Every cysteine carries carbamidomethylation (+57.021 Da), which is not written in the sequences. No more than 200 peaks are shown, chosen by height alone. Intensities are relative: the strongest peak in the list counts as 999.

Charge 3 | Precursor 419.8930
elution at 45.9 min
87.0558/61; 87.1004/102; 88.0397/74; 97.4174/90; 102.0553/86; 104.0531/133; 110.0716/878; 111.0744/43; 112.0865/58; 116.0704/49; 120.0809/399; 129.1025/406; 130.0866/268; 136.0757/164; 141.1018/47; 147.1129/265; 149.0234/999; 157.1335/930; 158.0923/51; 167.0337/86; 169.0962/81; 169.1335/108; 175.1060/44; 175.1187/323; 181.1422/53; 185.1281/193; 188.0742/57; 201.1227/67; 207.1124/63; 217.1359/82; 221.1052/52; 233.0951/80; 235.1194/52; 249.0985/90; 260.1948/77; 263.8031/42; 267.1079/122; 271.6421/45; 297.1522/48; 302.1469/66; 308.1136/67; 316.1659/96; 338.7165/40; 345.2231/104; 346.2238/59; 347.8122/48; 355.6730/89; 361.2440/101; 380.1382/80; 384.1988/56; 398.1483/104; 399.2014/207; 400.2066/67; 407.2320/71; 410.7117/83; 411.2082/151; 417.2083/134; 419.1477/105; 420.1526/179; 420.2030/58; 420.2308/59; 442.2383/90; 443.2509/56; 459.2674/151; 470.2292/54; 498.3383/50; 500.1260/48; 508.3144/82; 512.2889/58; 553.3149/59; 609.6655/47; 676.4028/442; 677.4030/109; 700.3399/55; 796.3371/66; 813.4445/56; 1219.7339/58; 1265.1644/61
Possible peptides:
  ALMEHPAFTLK: 0.99
Chemical formula: C58H92N14O15S
Calculated monoisotopic mass: 1256.6587 Da
Error: -1.2 ppm
Precursor neutral mass: 1256.657 Da
Explained peaks:
imm(E)	102.0553
imm(M)	104.0531
imm(H)	110.0716
imm(H) M+1	111.0744
imm(F)	120.0809
y1-H2O	129.1025
y1-NH3	130.0866
int. PA-CO	141.1018
y1	147.1129
a2	157.1335
int. PA	169.0962
b2	185.1281
int. HP	235.1194
int. EH-H2O	249.0985
y2	260.1948
int. EH	267.1079
b3	316.1659
y3	361.2440
int. MEH-H2O	380.1382
int. MEH	398.1483
y7 2+	407.2320
y4	508.3144
y6	676.4028
y6 M+1	677.4030
y7	813.4445

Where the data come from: enzyme=trypsin. Instrument: Q Exactive, HCD.